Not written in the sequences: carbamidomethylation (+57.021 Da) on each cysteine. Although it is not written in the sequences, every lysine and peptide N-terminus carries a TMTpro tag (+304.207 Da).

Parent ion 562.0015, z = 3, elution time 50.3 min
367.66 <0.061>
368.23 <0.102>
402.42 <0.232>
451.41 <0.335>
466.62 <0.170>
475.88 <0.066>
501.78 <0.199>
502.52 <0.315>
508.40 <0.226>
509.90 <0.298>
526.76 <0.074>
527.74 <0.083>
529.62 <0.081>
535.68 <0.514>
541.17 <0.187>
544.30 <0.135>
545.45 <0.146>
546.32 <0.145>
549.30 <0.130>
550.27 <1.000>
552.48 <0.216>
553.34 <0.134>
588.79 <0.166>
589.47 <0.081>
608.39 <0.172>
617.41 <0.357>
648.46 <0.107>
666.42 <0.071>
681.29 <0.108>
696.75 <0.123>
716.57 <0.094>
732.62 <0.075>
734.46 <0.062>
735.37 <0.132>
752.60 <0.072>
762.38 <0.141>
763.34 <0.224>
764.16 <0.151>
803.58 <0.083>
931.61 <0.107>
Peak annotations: y1 +K at 451.41 | y2 +G at 508.40 | y4 +GT at 666.42 | y8²⁺ at 549.30 | b4 at 716.57 | b5 +S at 803.58 | b5²⁺ at 402.42 | b6 +Q at 931.61 | b6²⁺ at 466.62 | b7²⁺ +S at 509.90 | b10²⁺ +GTG at 617.41 | y4-H2O at 648.46 | y7-H2O²⁺ at 475.88
Proposed peptides:
1. VIAQSQSGTGK - 99%
PTMs: only the fixed ones
Precursor error: +0.9 ppm
Share of listed intensity explained: 32%
Cleavages seen: 7 of 10
Order taken from the database: V1-A3, G8-T9

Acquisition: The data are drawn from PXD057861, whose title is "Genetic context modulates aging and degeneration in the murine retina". Sample origin: Mus musculus. Proteolysis was carried out with trypsin. How were the spectra acquired? On Orbitrap Eclipse, using CID. Expect fragment mass errors of up to 0.5 m/z.